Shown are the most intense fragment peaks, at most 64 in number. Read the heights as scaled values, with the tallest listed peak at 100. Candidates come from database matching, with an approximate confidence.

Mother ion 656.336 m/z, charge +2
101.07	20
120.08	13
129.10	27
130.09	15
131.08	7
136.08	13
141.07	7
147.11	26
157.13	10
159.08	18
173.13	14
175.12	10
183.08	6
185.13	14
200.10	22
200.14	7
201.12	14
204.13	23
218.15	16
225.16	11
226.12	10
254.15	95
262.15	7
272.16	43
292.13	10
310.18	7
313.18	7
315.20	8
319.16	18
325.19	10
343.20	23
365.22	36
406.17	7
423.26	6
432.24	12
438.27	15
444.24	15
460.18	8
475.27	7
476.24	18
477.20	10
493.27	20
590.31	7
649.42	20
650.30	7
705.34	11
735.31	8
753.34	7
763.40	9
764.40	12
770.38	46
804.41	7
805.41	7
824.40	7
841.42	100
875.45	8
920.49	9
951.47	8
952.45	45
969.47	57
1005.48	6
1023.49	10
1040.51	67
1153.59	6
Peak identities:
841.42: y7
254.15: b3-18
1040.51: y9
969.47: y8
770.38: y6
952.45: y8-17
272.16: b3
365.22: y3
129.10: y1-18
147.11: y1
343.20: b4
200.10: int(AQ)
101.07: Imm-Q
493.27: y4
159.08: b2
218.15: y2
130.09: y1-17
185.13: int(LA)
201.12: y2-17
136.08: Imm-Y
120.08: Imm-F
1023.49: y9-17
325.19: b4-18
157.13: int(LA-28)
292.13: int(YQ)
315.20: a4
475.27: y4-18
141.07: b2-18
824.40: y7-17
406.17: int(NYQ)
313.18: int(LAQ)
131.08: a2
200.14: y2-18
1153.59: y10
Ranked matches:
  ASLAQANYQFAK | confident, 99%
PTMs: none
Elemental formula: C59H90N16O18
Monoisotopic mass: 1310.6619 Da
Share of listed intensity explained: 73%
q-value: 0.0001
Protein match: CDP-diacylglycerol--serine O-phosphatidyltransferase (VC_0315, Q9KV43)
Protein positions: 213-224
Taxon: Vibrio cholerae
Precursor neutral mass: 1310.657 Da
Residues the ladder does not order: A1-S2, N7-Y8

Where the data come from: The material is from Vibrio cholerae O1 biovar El Tor str. N16961. Sample conditions: material: cell lysate immunoprecipitate; genotype: wild type with SPA-tagged vcdP over-expression plasmid; treatment: anti-FLAG pull-down; medium: LB; time: mid-log phase. Digestion was done with trypsin. Instrument: Q Exactive Plus, HCD.